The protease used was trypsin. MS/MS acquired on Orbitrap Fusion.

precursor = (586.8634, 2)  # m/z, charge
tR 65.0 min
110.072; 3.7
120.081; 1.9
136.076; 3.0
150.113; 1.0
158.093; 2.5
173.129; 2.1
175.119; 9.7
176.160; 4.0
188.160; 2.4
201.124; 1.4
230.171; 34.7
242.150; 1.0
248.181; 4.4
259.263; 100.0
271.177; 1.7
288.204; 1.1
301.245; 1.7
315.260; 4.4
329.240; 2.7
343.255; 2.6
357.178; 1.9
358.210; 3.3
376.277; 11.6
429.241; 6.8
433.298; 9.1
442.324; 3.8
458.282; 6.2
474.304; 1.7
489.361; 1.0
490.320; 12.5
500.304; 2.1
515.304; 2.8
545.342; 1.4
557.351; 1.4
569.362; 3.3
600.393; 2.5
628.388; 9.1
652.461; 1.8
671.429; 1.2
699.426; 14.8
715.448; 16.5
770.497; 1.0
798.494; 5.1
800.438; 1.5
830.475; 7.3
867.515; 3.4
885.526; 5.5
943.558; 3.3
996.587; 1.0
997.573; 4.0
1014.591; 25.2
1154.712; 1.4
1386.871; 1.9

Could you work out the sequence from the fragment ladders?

The precursor's neutral mass is 1171.712 Da, given m/z 586.8634 and charge 2+.

y series read C-terminus first; origin at water plus a proton (19.018):
y1 175.119: +156.101 = R
y2 288.204: +113.085 = L/I
y4 474.304: +186.100 = perhaps S + V (order unknown)
y5 545.342: +71.038 = A
y7 715.448: +170.106 = perhaps A + V, or G + L/I (order unknown)
y8 830.475: +115.027 = D
Intact peptide (MH+) less the final y ion: 342.24 = L/I with the terminal +229.16

b series read N-terminus first; origin at a proton (1.007):
b1 343.255: +342.248 = L/I with the terminal +229.16
b2 458.282: +115.027 = D
b3 515.304: +57.022 = G
b4 628.388: +113.084 = L/I
b5 699.426: +71.038 = A
b6 798.494: +99.068 = V
b7 885.526: +87.032 = S
From the last b ion to the whole peptide (MH+, less water): 269.18 = perhaps L/I + R (order unknown)

Record: peptide [+229.1629]-IDGLAVSLR, matched; mass 1171.713 Da, calculated. Telling L from I takes more than these masses.

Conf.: 99%
Annotated peaks:
230.171  whole tag
715.448  y7
699.426  b5
175.119  y1
628.388  b4
830.475  y8
458.282  b2
885.526  b7
798.494  b6
315.260  a1
867.515  b7-H2O
358.210  y3-NH3
515.304  b3
343.255  b1
158.093  y1-NH3
600.393  a4
357.178  int DGLA
474.304  y4
271.177  y2-NH3
545.342  y5
671.429  a5
288.204  y2
770.497  a6
242.150  int GLA